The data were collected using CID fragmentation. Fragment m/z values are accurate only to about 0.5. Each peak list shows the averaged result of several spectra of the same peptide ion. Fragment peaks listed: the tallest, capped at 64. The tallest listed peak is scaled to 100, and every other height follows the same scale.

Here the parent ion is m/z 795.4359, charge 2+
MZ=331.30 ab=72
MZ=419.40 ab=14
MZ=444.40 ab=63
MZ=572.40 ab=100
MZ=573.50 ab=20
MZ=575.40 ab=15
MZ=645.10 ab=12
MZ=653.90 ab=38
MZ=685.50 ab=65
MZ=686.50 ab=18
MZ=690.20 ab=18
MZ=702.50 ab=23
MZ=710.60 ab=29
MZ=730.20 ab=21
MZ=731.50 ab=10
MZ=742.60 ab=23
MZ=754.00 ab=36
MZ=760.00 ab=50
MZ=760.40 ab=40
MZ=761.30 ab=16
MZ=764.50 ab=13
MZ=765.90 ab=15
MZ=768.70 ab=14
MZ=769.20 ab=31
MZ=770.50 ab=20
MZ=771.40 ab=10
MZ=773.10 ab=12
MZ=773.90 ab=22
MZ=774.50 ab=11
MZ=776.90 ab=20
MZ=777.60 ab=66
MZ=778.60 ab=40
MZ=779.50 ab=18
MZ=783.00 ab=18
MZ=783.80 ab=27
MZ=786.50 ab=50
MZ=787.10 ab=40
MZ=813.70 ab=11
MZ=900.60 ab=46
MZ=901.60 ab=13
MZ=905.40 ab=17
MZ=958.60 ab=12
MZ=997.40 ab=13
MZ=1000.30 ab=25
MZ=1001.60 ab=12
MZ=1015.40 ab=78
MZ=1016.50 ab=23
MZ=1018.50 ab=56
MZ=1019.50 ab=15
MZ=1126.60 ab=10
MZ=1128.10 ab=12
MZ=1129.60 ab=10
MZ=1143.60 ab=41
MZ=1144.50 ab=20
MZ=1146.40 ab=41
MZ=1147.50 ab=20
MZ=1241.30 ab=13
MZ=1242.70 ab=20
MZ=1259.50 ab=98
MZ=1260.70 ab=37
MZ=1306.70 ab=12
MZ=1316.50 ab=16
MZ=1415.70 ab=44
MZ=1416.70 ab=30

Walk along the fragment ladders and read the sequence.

The neutral mass calculated from the precursor m/z 795.4359 and charge 2+ is 1588.857 Da.

The y series goes from the C-terminus, and its starting value is water plus a proton (19.018):
y(n) 331.30: +312.28 = a gap consistent with R + R
y(n) 444.40: +113.10 = L/I
y(n) 572.40: +128.00 = K/Q
y(n) 685.50: +113.10 = L/I
y(n) 813.70: +128.20 = K/Q
y(n) 900.60: +86.90 = S
y(n) 1015.40: +114.80 = D
y(n) 1143.60: +128.20 = K/Q
y(n) 1306.70: +163.10 = Y
Going from the last y ion to the whole peptide (MH+): 283.16 = a gap that could be P + W

The b series goes from the N-terminus, and its starting value is a proton (1.007):
b(n) 575.40: +574.39 = an unread stretch
b(n) 690.20: +114.80 = D
b(n) 777.60: +87.40 = S
b(n) 905.40: +127.80 = K/Q
b(n) 1018.50: +113.10 = L/I
b(n) 1146.40: +127.90 = K/Q
b(n) 1259.50: +113.10 = L/I
b(n) 1415.70: +156.20 = a gap that could be R, or G + V
From the last b ion up to MH+ less water: 156.15 = R

The steps fix (283.16 Da)Y(K/Q)DS(K/Q)L(K/Q)L(156.20 Da)R, where a mass stands for residues that they leave open. Mass does not tell L from I, so L stands for either.

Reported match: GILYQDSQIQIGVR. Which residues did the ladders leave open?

283.16: GIL, 283.190 by calculation
156.20: GV, 156.090 by calculation
Its calculated mass is 1588.857 Da, and the precursor gives 1588.857.

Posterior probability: 0.99
Fragment annotation: 331.30 y3, 419.40 a4, 444.40 y4, 572.40 y5, 573.50 y5 isotope, 575.40 b5, 653.90 y11++, 685.50 y6, 686.50 y6 isotope, 690.20 b6, 710.60 y12++, 777.60 b7, 778.60 b7 isotope, 786.50 p-H2O++, 813.70 y7, 900.60 y8, 901.60 y8 isotope, 905.40 b8, 1001.60 b9-NH3, 1015.40 y9, 1016.50 y9 isotope, 1018.50 b9, 1019.50 b9 isotope, 1126.60 y10-NH3, 1129.60 b10-NH3, 1143.60 y10, 1144.50 y10 isotope, 1146.40 b10, 1147.50 b10 isotope, 1242.70 b11-NH3, 1259.50 b11, 1260.70 b11 isotope, 1306.70 y11, 1415.70 b13, 1416.70 b13 isotope